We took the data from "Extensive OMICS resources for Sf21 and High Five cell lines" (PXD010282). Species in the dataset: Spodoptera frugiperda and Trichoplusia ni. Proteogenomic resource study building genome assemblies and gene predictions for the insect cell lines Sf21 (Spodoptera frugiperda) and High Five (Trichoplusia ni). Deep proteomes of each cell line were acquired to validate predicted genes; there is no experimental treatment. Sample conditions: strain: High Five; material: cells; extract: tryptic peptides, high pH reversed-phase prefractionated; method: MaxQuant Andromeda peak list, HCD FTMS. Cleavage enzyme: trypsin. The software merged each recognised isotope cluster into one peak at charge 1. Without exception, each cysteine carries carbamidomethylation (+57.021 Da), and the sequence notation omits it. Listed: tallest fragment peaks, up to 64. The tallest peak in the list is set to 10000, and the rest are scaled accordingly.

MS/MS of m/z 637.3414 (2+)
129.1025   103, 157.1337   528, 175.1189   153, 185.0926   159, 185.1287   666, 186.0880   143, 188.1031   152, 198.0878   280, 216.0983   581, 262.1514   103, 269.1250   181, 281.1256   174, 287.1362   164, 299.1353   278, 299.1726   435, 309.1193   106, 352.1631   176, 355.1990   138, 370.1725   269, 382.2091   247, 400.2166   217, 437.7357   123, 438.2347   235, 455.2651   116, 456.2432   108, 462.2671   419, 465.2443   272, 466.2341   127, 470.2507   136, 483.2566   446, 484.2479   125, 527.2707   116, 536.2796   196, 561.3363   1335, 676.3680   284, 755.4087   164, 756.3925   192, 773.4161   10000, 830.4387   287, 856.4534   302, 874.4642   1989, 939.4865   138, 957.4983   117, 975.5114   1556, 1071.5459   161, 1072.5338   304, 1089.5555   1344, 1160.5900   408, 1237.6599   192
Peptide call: LANTTPDVSLSR
Probability correct: 0.99
Mods: none; Formula: C53H92N16O20; Precursor mass error: +0.7 ppm; Matched intensity: 88%; Backbone bonds with an ion: 10 of 11; Observed mass: 1272.668 Da; Residues whose order the peaks leave open: S9-L10
Ion assignments: y7 (773.4161); y8 (874.4642); y9 (975.5114); y10 (1089.5555); y5 (561.3363); b2 (185.1287); internal NT (216.0983); a2 (157.1337); b5-H2O (483.2566); b3 (299.1726); y4 (462.2671); y11 (1160.5900); y10-NH3 (1072.5338); y8-H2O (856.4534); y6 (676.3680); internal NT-H2O (198.0878); b4-H2O (382.2091); b4 (400.2166); y10-H2O++ (536.2796); y7-NH3 (756.3925); internal ANT-H2O (269.1250); y7-H2O (755.4087); internal ANT (287.1362); y10-H2O (1071.5459); y1 (175.1189); internal NT-CO (188.1031); internal AN (186.0880); y8++ (437.7357); y9-H2O (957.4983); y2 (262.1514)